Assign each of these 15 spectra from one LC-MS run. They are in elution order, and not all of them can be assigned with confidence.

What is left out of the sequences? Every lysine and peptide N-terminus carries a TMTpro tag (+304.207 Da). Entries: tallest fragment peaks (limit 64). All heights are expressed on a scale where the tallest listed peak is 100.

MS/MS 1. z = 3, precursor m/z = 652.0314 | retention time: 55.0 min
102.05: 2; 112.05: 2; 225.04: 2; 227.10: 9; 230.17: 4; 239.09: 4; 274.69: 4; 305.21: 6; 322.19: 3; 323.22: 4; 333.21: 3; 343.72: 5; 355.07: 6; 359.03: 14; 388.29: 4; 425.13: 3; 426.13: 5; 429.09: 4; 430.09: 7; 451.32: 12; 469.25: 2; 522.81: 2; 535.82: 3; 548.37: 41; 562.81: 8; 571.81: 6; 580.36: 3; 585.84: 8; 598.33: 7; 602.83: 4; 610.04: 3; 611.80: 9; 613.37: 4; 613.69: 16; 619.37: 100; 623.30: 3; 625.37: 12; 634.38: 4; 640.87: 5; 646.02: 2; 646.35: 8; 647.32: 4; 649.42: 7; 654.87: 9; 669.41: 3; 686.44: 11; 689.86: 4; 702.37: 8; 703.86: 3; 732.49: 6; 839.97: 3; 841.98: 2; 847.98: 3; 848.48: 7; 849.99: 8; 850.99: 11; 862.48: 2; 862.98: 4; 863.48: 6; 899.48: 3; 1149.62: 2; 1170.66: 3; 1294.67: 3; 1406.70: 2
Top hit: RRS[+79.9663]PPEDAIPK 0.98
Backbone bonds with an ion: 5 of 10
Observed mass: 1953.072 Da
Assigned peaks: 451.32 is y1 | 548.37 is y2 | 274.69 is y2(2+) | 732.49 is y4 | 1170.66 is y8 | 585.84 is y8(2+) | 611.80 is b7(2+) | 647.32 is b8(2+) | 1406.70 is b9 | 703.86 is b9(2+) | 686.44 is b3-H3PO4 | 343.72 is b3-H3PO4(2+) | 562.81 is b7-H3PO4(2+) | 598.33 is b8-H3PO4(2+) | 654.87 is b9-H3PO4(2+) | 619.37 is precursor-H3PO4(3+) | 646.02 is precursor-H2O(3+) | 646.35 is precursor-NH3(3+) | 227.10 is int. PE | 623.30 is int. PPEDAI | 102.05 is immonium E | 305.21 is cleaved tag

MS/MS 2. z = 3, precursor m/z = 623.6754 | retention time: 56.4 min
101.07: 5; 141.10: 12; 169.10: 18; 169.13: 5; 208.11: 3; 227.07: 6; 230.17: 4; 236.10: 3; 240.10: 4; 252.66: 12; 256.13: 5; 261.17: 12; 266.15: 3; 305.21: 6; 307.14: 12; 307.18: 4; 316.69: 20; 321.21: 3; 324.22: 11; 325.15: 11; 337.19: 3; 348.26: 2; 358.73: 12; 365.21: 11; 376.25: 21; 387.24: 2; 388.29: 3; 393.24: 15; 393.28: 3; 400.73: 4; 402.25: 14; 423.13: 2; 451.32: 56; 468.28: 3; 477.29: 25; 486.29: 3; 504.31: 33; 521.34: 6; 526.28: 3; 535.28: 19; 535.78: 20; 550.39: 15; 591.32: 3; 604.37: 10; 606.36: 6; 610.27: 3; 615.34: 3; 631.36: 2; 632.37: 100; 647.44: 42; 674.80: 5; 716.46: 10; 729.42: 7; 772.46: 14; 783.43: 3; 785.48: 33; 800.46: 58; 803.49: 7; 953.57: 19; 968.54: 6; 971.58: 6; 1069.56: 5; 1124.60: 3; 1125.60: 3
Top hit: AQQPAPASS[+79.9663]PVK 0.98
Backbone bonds with an ion: 9 of 11
Observed mass: 1868.004 Da
Assigned peaks: 451.32 is y1 | 550.39 is y2 | 647.44 is y3 | 324.22 is y3(2+) | 1069.56 is y7 | 535.28 is y7(2+) | 376.25 is b1 | 504.31 is b2 | 632.37 is b3 | 729.42 is b4 | 800.46 is b5 | 968.54 is b7 | 716.46 is y4-H3PO4 | 358.73 is y4-H3PO4(2+) | 803.49 is y5-H3PO4 | 402.25 is y5-H3PO4(2+) | 971.58 is y7-H3PO4 | 526.28 is y7-H2O(2+) | 486.29 is b2-H2O | 615.34 is b3-NH3 | 783.43 is b5-NH3 | 1124.60 is b9-H3PO4 | 348.26 is a1 | 604.37 is a3 | 772.46 is a5 | 141.10 is int. PA-CO | 169.10 is int. PA | 256.13 is int. PAS | 266.15 is int. PAP | 337.19 is int. PAPA | 423.13 is int. PASS[+79.9663] | 101.07 is immonium Q | 305.21 is cleaved tag | 535.78 is y7(2+) 13C | 1125.60 is b9-H3PO4 13C

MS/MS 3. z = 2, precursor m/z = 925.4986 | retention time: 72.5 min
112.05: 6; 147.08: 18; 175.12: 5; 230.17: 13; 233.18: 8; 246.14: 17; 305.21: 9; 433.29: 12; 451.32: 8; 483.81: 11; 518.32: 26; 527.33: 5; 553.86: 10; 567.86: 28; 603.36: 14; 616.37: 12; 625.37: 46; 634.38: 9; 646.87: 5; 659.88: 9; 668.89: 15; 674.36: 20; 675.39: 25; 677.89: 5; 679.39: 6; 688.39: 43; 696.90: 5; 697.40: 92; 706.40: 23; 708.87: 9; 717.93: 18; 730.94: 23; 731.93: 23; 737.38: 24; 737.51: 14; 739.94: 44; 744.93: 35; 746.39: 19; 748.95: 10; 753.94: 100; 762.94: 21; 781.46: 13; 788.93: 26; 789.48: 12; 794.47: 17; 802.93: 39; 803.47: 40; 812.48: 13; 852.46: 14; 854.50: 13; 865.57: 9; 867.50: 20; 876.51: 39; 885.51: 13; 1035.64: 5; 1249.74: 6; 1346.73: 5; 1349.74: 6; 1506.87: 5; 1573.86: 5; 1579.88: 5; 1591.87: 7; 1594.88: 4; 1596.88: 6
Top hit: KQTS[+79.9663]VDSGIVQ 0.95
Backbone bonds with an ion: 6 of 10
Observed mass: 1848.983 Da
Assigned peaks: 147.08 is y1 | 246.14 is y2 | 737.51 is b1 | 865.57 is b2 | 674.36 is b6(2+) | 746.39 is b8(2+) | 802.93 is b9(2+) | 852.46 is b10(2+) | 1035.64 is b4-H3PO4 | 567.86 is b5-H3PO4(2+) | 1249.74 is b6-H3PO4 | 625.37 is b6-H3PO4(2+) | 668.89 is b7-H3PO4(2+) | 708.87 is b7-H2O(2+) | 697.40 is b8-H3PO4(2+) | 737.38 is b8-H2O(2+) | 1506.87 is b9-H3PO4 | 753.94 is b9-H3PO4(2+) | 803.47 is b10-H3PO4(2+) | 876.51 is precursor-H3PO4(2+) | 305.21 is cleaved tag

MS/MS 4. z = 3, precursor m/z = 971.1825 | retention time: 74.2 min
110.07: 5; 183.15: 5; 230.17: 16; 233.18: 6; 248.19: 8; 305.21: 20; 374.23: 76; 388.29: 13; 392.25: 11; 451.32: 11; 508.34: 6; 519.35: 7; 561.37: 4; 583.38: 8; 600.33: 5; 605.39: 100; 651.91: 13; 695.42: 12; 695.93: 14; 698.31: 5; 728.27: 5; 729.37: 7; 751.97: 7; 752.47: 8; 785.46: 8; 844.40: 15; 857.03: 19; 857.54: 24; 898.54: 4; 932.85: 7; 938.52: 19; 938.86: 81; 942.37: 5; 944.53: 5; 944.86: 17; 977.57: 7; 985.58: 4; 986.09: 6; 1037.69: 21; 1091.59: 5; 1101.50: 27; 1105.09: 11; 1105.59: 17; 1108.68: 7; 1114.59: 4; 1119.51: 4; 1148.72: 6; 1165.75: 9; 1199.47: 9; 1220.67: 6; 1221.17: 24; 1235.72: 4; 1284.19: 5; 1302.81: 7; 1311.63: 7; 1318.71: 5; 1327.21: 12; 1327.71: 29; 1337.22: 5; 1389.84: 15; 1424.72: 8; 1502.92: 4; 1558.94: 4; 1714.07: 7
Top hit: S[+79.9663]PEEDQEPIISHQKPGK 0.98
Backbone bonds with an ion: 12 of 16
Observed mass: 2910.526 Da
Assigned peaks: 451.32 is y1 | 508.34 is y2 | 605.39 is y3 | 1037.69 is y4 | 519.35 is y4(2+) | 1165.75 is y5 | 583.38 is y5(2+) | 1302.81 is y6 | 651.91 is y6(2+) | 1389.84 is y7 | 695.42 is y7(2+) | 1502.92 is y8 | 751.97 is y8(2+) | 857.03 is y10(2+) | 985.58 is y12(2+) | 1220.67 is y16(2+) | 698.31 is b3 | 942.37 is b5 | 1199.47 is b7 | 1148.72 is y5-NH3 | 600.33 is b3-H3PO4 | 729.37 is b4-H3PO4 | 844.40 is b5-H3PO4 | 1101.50 is b7-H3PO4 | 1311.63 is b9-H3PO4 | 1424.72 is b10-H3PO4 | 1105.09 is b14-H3PO4(2+) | 938.52 is precursor-H3PO4(3+) | 561.37 is int. QK | 728.27 is int. PEEDQE | 785.46 is int. SHQK | 110.07 is immonium H | 305.21 is cleaved tag | 695.93 is y7(2+) 13C | 752.47 is y8(2+) 13C | 857.54 is y10(2+) 13C | 986.09 is y12(2+) 13C | 1105.59 is b14-H3PO4(2+) 13C

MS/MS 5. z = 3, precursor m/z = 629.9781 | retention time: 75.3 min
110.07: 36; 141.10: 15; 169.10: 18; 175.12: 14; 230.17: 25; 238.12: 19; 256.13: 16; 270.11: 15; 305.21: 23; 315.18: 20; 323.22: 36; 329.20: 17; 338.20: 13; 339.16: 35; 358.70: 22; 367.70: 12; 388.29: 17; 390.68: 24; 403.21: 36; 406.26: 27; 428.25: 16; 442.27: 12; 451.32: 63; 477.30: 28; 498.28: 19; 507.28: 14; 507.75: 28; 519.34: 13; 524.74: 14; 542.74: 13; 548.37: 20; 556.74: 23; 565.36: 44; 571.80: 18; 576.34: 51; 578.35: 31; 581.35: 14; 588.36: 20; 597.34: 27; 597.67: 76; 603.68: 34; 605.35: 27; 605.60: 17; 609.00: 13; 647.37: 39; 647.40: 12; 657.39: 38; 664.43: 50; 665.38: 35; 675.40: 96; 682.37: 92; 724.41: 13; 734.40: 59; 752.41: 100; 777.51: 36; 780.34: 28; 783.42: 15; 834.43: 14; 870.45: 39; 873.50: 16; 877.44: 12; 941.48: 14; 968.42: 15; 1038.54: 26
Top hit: TATSSPASTPLS[+79.9663]PMR 0.98
Backbone bonds with an ion: 9 of 14
Observed mass: 1886.912 Da
Assigned peaks: 175.12 is y1 | 403.21 is y3 | 780.34 is y6 | 390.68 is y6(2+) | 968.42 is y8 | 406.26 is b1 | 477.30 is b2 | 578.35 is b3 | 665.38 is b4 | 752.41 is b5 | 682.37 is y6-H3PO4 | 783.42 is y7-H3PO4 | 870.45 is y8-H3PO4 | 941.48 is y9-H3PO4 | 1038.54 is y10-H3PO4 | 647.37 is b4-H2O | 734.40 is b5-H2O | 724.41 is a5 | 238.12 is int. SPA-H2O | 256.13 is int. SPA | 305.21 is cleaved tag

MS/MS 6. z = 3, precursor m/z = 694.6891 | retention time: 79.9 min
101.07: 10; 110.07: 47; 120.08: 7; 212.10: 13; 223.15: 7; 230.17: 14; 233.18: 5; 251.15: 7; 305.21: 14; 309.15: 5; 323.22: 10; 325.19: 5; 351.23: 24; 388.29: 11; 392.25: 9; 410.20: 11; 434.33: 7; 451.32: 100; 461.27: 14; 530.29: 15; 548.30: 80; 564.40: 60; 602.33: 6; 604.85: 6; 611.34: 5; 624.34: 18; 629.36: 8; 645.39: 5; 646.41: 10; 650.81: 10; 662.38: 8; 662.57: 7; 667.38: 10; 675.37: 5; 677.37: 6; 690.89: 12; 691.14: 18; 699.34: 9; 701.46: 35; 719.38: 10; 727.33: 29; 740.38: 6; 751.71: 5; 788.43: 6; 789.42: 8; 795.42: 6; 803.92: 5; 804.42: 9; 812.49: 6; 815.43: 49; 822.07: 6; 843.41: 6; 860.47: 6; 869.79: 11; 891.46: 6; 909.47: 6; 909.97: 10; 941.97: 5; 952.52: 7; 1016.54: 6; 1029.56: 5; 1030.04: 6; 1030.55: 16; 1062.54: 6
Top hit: SS[+79.9663]PAPTQTLPNSITQR 0.70 / something else 0.30
Observed mass: 2081.045 Da
Assigned peaks: 815.43 is y7 | 1029.56 is y9 | 392.25 is b1 | 727.33 is b4 | 461.27 is b2-H3PO4 | 629.36 is b4-H3PO4 | 699.34 is a4 | 101.07 is immonium Q | 305.21 is cleaved tag

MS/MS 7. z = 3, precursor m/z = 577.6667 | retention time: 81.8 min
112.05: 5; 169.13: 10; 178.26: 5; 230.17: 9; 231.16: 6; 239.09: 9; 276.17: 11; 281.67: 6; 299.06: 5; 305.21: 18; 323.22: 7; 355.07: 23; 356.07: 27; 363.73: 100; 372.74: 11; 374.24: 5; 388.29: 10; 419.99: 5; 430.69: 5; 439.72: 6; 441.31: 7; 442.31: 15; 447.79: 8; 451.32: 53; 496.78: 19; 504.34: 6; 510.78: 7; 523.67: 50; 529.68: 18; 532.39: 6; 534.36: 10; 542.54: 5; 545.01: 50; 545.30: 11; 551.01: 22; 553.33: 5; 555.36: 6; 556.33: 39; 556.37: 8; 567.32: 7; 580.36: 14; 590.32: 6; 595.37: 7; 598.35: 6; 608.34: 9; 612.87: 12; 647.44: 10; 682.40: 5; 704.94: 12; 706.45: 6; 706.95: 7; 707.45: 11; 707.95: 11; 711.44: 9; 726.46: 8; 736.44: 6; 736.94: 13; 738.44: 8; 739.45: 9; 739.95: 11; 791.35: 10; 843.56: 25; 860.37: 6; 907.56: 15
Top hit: RVPS[+79.9663]PVLM[+15.9949]K 0.98
Backbone bonds with an ion: 5 of 8
Observed mass: 1729.978 Da
Assigned peaks: 451.32 is y1 | 598.35 is y2 | 711.44 is y3 | 907.56 is y5 | 231.16 is b1(2+) | 510.78 is b6(2+) | 567.32 is b7(2+) | 534.36 is y2-CH4SO | 647.44 is y3-CH4SO | 843.56 is y5-CH4SO | 726.46 is b4-H3PO4 | 363.73 is b4-H3PO4(2+) | 532.39 is a2 | 545.01 is precursor-H3PO4(3+) | 556.33 is precursor-CH4SO(3+) | 305.21 is cleaved tag

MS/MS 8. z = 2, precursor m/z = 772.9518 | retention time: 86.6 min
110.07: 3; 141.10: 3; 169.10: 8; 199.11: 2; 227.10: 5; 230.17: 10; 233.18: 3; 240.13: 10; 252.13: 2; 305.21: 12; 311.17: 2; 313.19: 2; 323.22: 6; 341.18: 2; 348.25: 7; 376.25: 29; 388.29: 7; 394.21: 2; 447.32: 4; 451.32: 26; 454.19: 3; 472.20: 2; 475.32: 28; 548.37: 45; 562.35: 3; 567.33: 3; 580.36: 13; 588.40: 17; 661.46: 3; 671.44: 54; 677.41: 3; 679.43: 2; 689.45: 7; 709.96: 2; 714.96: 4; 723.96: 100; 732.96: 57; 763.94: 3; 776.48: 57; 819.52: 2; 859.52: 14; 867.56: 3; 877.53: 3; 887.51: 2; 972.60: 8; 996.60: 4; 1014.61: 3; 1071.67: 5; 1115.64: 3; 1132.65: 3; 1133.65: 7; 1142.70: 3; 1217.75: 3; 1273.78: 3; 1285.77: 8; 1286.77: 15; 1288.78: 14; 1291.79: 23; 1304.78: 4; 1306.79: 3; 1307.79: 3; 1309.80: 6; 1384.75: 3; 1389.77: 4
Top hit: AVIT[+79.9663]PVEK 0.99
Backbone bonds with an ion: 7 of 7
Observed mass: 1543.889 Da
Assigned peaks: 451.32 is y1 | 580.36 is y2 | 679.43 is y3 | 776.48 is y4 | 376.25 is b1 | 475.32 is b2 | 588.40 is b3 | 562.35 is y2-H2O | 859.52 is y5-H3PO4 | 972.60 is y6-H3PO4 | 1071.67 is y7-H3PO4 | 671.44 is b4-H3PO4 | 867.56 is b6-H3PO4 | 996.60 is b7-H3PO4 | 348.25 is a1 | 447.32 is a2 | 723.96 is precursor-H3PO4(2+) | 763.94 is precursor-H2O(2+) | 305.21 is cleaved tag

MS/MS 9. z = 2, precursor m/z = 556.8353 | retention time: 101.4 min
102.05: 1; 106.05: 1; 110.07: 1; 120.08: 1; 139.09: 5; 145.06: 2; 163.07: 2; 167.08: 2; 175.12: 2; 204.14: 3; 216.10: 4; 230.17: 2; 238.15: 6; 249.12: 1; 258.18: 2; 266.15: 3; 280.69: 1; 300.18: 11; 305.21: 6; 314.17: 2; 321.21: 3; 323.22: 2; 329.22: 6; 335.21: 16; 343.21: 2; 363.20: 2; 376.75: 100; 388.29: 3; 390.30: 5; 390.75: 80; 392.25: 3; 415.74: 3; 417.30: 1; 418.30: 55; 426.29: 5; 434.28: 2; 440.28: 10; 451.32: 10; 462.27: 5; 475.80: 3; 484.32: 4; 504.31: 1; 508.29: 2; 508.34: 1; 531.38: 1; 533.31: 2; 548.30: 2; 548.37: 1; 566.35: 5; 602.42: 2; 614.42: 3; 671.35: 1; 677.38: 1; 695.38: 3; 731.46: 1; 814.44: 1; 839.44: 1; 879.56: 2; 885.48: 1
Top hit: LPVS[-18.0106]PVAGS 0.85 / something else 0.15
Backbone bonds with an ion: 5 of 8
Observed mass: 1111.656 Da
Assigned peaks: 106.05 is y1 | 163.07 is y2 | 418.30 is b1 | 614.42 is b3 | 879.56 is b6 | 145.06 is y2-H2O | 216.10 is y3-H2O | 390.30 is a1 | 305.21 is cleaved tag

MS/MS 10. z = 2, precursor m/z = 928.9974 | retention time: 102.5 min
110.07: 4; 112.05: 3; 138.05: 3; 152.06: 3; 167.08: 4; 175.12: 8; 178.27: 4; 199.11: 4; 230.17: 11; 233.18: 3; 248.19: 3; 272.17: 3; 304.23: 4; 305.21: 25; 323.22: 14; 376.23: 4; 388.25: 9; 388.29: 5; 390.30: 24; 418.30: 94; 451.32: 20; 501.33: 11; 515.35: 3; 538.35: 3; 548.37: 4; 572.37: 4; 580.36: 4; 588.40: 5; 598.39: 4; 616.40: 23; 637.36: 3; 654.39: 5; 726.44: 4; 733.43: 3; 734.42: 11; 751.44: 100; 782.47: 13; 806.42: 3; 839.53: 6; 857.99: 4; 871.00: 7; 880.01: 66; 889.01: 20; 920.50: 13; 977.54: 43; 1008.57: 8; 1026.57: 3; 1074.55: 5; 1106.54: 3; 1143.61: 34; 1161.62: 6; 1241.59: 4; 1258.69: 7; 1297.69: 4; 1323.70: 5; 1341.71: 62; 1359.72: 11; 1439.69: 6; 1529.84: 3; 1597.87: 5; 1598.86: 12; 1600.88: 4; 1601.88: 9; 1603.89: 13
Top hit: LPTPS[+79.9663]PEPPPSVVR 0.99
Backbone bonds with an ion: 7 of 13
Observed mass: 1855.980 Da
Assigned peaks: 175.12 is y1 | 654.39 is y6 | 751.44 is y7 | 376.23 is y7(2+) | 977.54 is y9 | 1241.59 is y11 | 1439.69 is y13 | 418.30 is b1 | 515.35 is b2 | 616.40 is b3 | 1106.54 is b7 | 637.36 is y6-NH3 | 733.43 is y7-H2O | 734.42 is y7-NH3 | 1143.61 is y11-H3PO4 | 1341.71 is y13-H3PO4 | 598.39 is b3-H2O | 782.47 is b5-H3PO4 | 1008.57 is b7-H3PO4 | 390.30 is a1 | 588.40 is a3 | 880.01 is precursor-H3PO4(2+) | 199.11 is int. PT | 305.21 is cleaved tag

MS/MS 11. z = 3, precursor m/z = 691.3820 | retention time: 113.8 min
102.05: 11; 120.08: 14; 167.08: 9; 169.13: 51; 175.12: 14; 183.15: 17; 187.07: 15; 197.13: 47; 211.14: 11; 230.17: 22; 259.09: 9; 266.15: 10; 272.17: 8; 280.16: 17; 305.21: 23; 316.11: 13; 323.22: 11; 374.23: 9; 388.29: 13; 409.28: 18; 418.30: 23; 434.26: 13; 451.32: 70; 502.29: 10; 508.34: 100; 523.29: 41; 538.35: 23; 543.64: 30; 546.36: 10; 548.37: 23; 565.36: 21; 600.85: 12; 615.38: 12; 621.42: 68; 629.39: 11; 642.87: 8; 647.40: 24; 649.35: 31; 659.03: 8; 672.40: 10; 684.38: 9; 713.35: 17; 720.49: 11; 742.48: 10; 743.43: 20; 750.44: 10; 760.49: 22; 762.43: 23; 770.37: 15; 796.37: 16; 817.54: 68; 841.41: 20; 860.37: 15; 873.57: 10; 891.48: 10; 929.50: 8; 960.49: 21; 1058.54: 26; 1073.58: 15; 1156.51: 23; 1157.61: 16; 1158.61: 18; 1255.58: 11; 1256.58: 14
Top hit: S[+79.9663]QLGAGEEVPVIGK 0.98
Backbone bonds with an ion: 9 of 13
Observed mass: 2071.124 Da
Assigned peaks: 451.32 is y1 | 508.34 is y2 | 621.42 is y3 | 720.49 is y4 | 817.54 is y5 | 409.28 is y5(2+) | 713.35 is b3 | 770.37 is b4 | 841.41 is b5 | 1156.51 is b8 | 1255.58 is b9 | 642.87 is y10-H2O(2+) | 502.29 is b2-H3PO4 | 615.38 is b3-H3PO4 | 672.40 is b4-H3PO4 | 743.43 is b5-H3PO4 | 929.50 is b7-H3PO4 | 1058.54 is b8-H3PO4 | 1157.61 is b9-H3PO4 | 169.13 is int. VP-CO | 187.07 is int. GE | 197.13 is int. VP | 259.09 is int. EE | 316.11 is int. GEE | 102.05 is immonium E | 305.21 is cleaved tag | 1158.61 is b9-H3PO4 13C | 1256.58 is b9 13C

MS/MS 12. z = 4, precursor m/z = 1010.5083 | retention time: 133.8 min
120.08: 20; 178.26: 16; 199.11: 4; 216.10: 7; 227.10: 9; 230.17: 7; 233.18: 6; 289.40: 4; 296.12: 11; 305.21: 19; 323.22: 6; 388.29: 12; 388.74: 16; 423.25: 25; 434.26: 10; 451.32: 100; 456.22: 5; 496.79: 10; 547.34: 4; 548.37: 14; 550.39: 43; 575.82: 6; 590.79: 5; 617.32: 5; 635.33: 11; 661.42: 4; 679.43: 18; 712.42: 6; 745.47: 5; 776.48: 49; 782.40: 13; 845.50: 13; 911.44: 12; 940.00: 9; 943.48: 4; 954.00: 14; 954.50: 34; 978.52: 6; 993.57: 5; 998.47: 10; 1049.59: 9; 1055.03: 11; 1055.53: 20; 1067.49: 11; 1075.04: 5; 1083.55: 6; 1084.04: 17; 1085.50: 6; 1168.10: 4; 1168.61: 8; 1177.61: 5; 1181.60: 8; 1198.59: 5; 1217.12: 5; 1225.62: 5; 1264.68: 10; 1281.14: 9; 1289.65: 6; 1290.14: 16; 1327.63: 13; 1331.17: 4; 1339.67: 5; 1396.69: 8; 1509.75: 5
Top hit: ENSFESSLEFKN[+0.9840]SGPVSEVNTGFS[+79.9663]PEVK 0.85 / something else 0.15
Backbone bonds with an ion: 18 of 27
Observed mass: 4038.004 Da
Assigned peaks: 451.32 is y1 | 550.39 is y2 | 679.43 is y3 | 776.48 is y4 | 388.74 is y4(2+) | 943.48 is y5 | 434.26 is b1 | 635.33 is b3 | 782.40 is b4 | 911.44 is b5 | 998.47 is b6 | 1085.50 is b7 | 1198.59 is b8 | 1327.63 is b9 | 954.00 is b11(2+) | 1055.03 is b13(2+) | 1083.55 is b14(2+) | 1181.60 is b16(2+) | 1289.65 is b18(2+) | 661.42 is y3-H2O | 845.50 is y5-H3PO4 | 423.25 is y5-H3PO4(2+) | 496.79 is y6-H3PO4(2+) | 1049.59 is y7-H3PO4 | 575.82 is y8-H3PO4(2+) | 1264.68 is y9-H3PO4 | 617.32 is b3-H2O | 1067.49 is b7-H2O | 1075.04 is b14-NH3(2+) | 1281.14 is b18-NH3(2+) | 199.11 is int. PE-CO | 216.10 is int. NT | 227.10 is int. PE | 120.08 is immonium F | 305.21 is cleaved tag | 1055.53 is b13(2+) 13C | 1290.14 is b18(2+) 13C

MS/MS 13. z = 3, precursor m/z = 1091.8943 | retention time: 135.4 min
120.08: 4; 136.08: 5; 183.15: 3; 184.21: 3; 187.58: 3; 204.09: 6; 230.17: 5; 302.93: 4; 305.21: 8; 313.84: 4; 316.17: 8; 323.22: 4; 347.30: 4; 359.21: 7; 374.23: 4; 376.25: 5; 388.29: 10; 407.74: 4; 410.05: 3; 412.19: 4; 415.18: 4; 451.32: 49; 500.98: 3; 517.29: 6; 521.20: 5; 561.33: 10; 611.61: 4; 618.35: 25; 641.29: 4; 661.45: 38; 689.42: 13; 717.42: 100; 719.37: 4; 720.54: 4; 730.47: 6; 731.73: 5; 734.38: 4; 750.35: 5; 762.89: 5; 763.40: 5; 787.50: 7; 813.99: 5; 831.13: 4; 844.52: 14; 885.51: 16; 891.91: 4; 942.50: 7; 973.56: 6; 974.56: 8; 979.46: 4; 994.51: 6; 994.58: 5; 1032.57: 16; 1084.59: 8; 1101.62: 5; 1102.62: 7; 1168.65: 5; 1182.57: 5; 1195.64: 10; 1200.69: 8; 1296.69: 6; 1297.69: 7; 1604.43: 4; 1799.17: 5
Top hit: AGGAGVPAFYTSTGYGTLVQEGGS[+79.9663]PIK 0.99
Backbone bonds with an ion: 11 of 26
Observed mass: 3272.661 Da
Assigned peaks: 451.32 is y1 | 661.45 is y3 | 942.50 is y6 | 376.25 is b1 | 561.33 is b4 | 618.35 is b5 | 717.42 is b6 | 885.51 is b8 | 1032.57 is b9 | 1195.64 is b10 | 1296.69 is b11 | 730.47 is y4-H3PO4 | 787.50 is y5-H3PO4 | 844.52 is y6-H3PO4 | 973.56 is y7-H3PO4 | 1101.62 is y8-H3PO4 | 1182.57 is y8-NH3 | 1200.69 is y9-H3PO4 | 689.42 is a6 | 316.17 is int. PAF | 120.08 is immonium F | 136.08 is immonium Y | 305.21 is cleaved tag | 974.56 is y7-H3PO4 13C | 1102.62 is y8-H3PO4 13C | 1297.69 is b11 13C

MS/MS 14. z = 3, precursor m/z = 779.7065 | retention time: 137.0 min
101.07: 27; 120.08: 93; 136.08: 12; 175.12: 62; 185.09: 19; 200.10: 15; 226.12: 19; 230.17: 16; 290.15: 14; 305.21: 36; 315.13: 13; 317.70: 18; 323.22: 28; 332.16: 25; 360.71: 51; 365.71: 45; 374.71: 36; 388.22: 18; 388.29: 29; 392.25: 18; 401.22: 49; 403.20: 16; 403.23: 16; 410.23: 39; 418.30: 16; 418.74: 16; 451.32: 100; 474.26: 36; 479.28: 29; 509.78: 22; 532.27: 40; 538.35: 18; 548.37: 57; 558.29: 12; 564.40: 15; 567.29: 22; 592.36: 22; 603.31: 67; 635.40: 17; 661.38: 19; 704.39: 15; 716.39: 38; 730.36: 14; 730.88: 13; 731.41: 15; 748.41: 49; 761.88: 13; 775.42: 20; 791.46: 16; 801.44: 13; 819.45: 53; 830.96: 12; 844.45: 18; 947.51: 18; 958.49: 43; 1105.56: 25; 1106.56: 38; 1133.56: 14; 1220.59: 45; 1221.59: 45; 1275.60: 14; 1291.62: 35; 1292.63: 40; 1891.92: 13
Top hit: SSLS[+79.9663]SAQADFNQLAELDR at M+1 0.65 / SSLSS[+79.9663]AQADFNQLAELDR at M+1 0.35
The doubt is over which residue is modified.
Observed mass: 2336.098 Da (M+1 peak)
Assigned peaks, assuming the first: 175.12 is y1 | 290.15 is y2 | 403.23 is y3 | 532.27 is y4 | 603.31 is y5 | 716.39 is y6 | 844.45 is y7 | 958.49 is y8 | 1105.56 is y9 | 1220.59 is y10 | 1291.62 is y11 | 392.25 is b1 | 479.28 is b2 | 592.36 is b3 | 661.38 is b4-H3PO4 | 748.41 is b5-H3PO4 | 819.45 is b6-H3PO4 | 947.51 is b7-H3PO4 | 1133.56 is b9-H3PO4 | 315.13 is int. QAD | 101.07 is immonium Q | 120.08 is immonium F | 305.21 is cleaved tag | 1106.56 is y9 13C | 1221.59 is y10 13C | 1292.63 is y11 13C

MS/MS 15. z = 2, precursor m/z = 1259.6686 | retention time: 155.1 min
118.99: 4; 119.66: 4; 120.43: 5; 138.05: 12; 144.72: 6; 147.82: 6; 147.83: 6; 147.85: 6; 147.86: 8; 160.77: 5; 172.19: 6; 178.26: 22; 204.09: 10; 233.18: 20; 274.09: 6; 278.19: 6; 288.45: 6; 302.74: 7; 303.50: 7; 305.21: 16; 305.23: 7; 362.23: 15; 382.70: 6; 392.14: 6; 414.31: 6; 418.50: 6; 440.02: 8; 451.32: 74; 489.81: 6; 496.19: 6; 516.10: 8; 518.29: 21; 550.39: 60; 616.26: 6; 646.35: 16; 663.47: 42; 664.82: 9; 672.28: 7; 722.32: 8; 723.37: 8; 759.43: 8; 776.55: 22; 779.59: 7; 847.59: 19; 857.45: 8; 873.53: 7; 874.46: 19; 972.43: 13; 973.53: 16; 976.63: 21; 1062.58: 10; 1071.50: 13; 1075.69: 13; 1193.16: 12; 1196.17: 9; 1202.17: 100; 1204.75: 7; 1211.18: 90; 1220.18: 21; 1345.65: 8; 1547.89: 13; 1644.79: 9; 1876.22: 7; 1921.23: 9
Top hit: GSS[+79.9663]QLDVNEEVEALIVK 0.80 / GS[+79.9663]SQLDVNEEVEALIVK 0.15
The doubt is over which residue is modified.
Observed mass: 2517.323 Da
Assigned peaks, assuming the first: 451.32 is y1 | 550.39 is y2 | 663.47 is y3 | 776.55 is y4 | 847.59 is y5 | 976.63 is y6 | 1075.69 is y7 | 1204.75 is y8 | 362.23 is b1 | 616.26 is b3 | 972.43 is b6 | 1071.50 is b7 | 518.29 is b3-H3PO4 | 646.35 is b4-H3PO4 | 759.43 is b5-H3PO4 | 874.46 is b6-H3PO4 | 973.53 is b7-H3PO4 | 1345.65 is b10-H3PO4 | 1644.79 is b13-H3PO4 | 305.21 is cleaved tag

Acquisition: Proteolytic enzyme: trypsin. Precursors were fragmented using HCD.